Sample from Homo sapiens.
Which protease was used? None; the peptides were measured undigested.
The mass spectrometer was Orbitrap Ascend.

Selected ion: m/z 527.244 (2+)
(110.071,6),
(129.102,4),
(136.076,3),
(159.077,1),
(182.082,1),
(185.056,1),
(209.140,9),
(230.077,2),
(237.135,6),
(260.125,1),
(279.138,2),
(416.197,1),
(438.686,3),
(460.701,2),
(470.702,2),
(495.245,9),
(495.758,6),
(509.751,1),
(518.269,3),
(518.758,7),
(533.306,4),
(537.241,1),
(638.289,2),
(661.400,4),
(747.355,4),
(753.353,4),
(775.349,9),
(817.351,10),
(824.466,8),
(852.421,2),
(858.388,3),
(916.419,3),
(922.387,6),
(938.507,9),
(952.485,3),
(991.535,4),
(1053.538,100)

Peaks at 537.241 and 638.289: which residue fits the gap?
That is a gap of 101.048, so it matches threonine (T) (residue mass 101.048).

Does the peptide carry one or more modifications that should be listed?
Yes (oxidation on M8).

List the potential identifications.
HVDGQTHM[Oxidation]L (0.99)

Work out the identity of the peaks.
110.071 immonium H, 209.140 a2, 237.135 b2, 279.138 y2, 416.197 y3, 495.245 precursor-CH4SO++, 537.241 b5, 638.289 b6, 747.355 a7, 753.353 y7-CH4SO, 775.349 b7, 817.351 y7, 852.421 y8-CH4SO, 858.388 b8-CH4SO, 916.419 y8, 922.387 b8
Another precursor seems to contribute: DNYKRVTGT (2+, m/z 527.27): 230.077 b2, 533.306 y5, 661.400 y6, 824.466 y7, 938.507 y8